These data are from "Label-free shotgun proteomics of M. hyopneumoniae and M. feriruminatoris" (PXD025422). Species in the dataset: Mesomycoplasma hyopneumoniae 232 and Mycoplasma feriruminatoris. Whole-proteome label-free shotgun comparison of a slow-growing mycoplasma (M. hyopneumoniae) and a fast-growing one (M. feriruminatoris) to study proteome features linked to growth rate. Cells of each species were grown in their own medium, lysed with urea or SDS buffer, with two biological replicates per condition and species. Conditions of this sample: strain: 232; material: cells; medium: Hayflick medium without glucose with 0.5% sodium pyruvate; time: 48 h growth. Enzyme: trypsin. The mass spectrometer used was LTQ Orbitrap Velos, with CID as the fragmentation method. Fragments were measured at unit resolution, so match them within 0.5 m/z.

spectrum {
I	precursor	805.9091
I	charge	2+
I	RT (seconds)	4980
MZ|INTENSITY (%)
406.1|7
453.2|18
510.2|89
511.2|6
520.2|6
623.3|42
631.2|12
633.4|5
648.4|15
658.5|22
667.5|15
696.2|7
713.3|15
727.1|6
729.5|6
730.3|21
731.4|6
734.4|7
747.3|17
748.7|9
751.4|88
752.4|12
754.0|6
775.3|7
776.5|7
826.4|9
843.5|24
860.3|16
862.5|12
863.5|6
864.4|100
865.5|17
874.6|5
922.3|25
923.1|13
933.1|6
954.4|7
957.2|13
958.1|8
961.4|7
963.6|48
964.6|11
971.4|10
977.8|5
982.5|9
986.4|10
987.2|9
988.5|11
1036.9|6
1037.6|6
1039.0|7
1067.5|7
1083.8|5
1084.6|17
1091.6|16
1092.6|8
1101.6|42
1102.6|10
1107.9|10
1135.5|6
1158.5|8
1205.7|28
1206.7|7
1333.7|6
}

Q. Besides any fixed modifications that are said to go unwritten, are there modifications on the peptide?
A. None to report.

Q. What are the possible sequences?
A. {"NYQNQVIQIGFMR": 0.99}

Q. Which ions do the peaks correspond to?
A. b3 (406.1) | y3 (453.2) | y4 (510.2) | y4 isotope (511.2) | b4 (520.2) | y5 (623.3) | b5-NH3 (631.2) | b5 (648.4) | y11²⁺ (667.5) | b6-NH3 (730.3) | b6-NH3 isotope (731.4) | y6-NH3 (734.4) | b6 (747.3) | y6 (751.4) | y6 isotope (752.4) | b7-NH3 (843.5) | b7 (860.3) | y7 (864.4) | y7 isotope (865.5) | y8 (963.6) | y8 isotope (964.6) | b8-NH3 (971.4) | b8 (988.5) | y9 (1091.6) | y9 isotope (1092.6) | b9 (1101.6) | b9 isotope (1102.6) | b10 (1158.5) | y10 (1205.7) | y10 isotope (1206.7) | y11 (1333.7)

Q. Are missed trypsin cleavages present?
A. The peptide contains none.

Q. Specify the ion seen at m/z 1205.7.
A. The peak at m/z 1205.7 is y10: the last 10 residues (NQVIQIGFMR), charge 1+.